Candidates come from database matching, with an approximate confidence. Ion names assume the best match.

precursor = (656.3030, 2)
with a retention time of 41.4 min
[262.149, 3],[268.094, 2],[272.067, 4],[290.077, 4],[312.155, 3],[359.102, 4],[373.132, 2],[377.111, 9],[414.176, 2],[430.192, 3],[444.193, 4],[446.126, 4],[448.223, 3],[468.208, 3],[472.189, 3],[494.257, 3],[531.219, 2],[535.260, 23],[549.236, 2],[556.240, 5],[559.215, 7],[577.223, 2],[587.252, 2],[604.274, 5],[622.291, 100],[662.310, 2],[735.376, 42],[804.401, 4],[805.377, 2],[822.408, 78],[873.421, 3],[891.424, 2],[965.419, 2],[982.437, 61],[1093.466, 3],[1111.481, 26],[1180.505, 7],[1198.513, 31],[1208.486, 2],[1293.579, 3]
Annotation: 262.149 (y2), 448.223 (y3), 535.260 (y4), 622.291 (y5), 735.376 (y6), 822.408 (y7), 982.437 (y8), 1111.481 (y9), 556.240 (y9^2), 1198.513 (y10), 577.223 (b5), 604.274 (y5-H2O), 804.401 (y7-H2O), 805.377 (y7-NH3), 965.419 (y8-NH3), 1093.466 (y9-H2O), 1180.505 (y10-H2O), 312.155 (b3-H2O), 472.189 (b4-H2O), 559.215 (b5-H2O), 272.067 (int. EC[+57.0215]-H2O), 290.077 (int. EC[+57.0215]), 359.102 (int. SEC[+57.0215]-H2O), 377.111 (int. SEC[+57.0215])
Shortlist:
- LSEC[+57.0215]SISSWSR (0.99)
Chemical formula: C54H86N16O20S
Calculated monoisotopic mass: 1310.5925 Da
Precursor error: -0.8 ppm
Backbone bonds with an ion: 9 of 10
Precursor neutral mass: 1310.591 Da

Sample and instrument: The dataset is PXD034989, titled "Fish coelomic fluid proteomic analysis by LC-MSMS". Digest: trypsin. Run on timsTOF Pro.